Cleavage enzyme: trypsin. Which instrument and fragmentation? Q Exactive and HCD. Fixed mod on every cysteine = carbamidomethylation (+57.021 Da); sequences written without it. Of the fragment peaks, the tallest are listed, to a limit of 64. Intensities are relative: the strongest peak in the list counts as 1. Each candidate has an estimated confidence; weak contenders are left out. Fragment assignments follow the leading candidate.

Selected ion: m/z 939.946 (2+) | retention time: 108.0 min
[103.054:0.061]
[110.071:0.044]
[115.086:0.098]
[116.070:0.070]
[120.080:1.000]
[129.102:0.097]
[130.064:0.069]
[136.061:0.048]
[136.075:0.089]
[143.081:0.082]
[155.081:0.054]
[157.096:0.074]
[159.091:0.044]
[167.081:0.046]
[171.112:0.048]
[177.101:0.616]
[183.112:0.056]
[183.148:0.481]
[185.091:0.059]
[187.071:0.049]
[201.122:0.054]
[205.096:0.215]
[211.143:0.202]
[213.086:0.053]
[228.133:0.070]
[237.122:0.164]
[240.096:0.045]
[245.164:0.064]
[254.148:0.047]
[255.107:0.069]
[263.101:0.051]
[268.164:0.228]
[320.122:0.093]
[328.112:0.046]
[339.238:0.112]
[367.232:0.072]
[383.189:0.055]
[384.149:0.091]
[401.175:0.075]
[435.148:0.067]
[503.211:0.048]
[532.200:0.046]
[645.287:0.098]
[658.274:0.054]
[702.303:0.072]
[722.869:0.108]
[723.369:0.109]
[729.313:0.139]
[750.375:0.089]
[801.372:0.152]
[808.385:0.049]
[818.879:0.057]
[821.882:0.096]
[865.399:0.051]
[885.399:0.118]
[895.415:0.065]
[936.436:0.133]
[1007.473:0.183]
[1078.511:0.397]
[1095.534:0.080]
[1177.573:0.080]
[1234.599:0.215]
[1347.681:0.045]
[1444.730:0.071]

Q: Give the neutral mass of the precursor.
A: 1877.877 Da; that is (m/z − 1.00728) times 2.

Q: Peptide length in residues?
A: Its length is 18 residues.

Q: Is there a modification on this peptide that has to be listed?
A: No, none to report.

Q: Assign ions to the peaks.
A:
y2 +FA	237.122
y6	750.375
y7 +D	865.399
y8 +A	936.436
y9 +A	1007.473
y10 +A	1078.511
y11 +V	1177.573
y12 +G	1234.599
y13 +L	1347.681
y14 +P	1444.730
y14^2	722.869
b2 +GF	205.096
b3 +D	320.122
b4 +D	435.148
b5 +P	532.200
b6 +L	645.287
b7 +G	702.303
b8 +V	801.372
b16^2	821.882
b17^2 +F	895.415
a2	177.101
int(AA-CO)	115.086
int(GV-CO)	129.102
int(AA)	143.081
int(GV)	157.096
int(LG)	171.112
int(PL-CO)	183.148
int(DP-CO)	185.091
int(AD)	187.071
int(PL)	211.143
int(DP)	213.086
int(GVA)	228.133
int(FD)	263.101
int(PLG)	268.164
int(DDP)	328.112
int(PLGV)	367.232
int(DPLG)	383.189
int(DRE)	401.175
F immonium	120.080
y14^2 isotope	723.369

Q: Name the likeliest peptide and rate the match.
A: GFDDPLGVAAADREDIFA
Estimated confidence: 99%

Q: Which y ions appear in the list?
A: y2, y6, y7, y8, y9, y10, y11, y12, y13 and y14.

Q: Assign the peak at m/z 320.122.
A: m/z 320.122 = b3; the first 3 residues (GFD), charge 1+.

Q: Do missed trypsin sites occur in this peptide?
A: Cleavage was missed after R13, for a total of 1.

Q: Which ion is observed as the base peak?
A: Assignment for m/z 120.080: F immonium, i.e. the immonium ion of phenylalanine.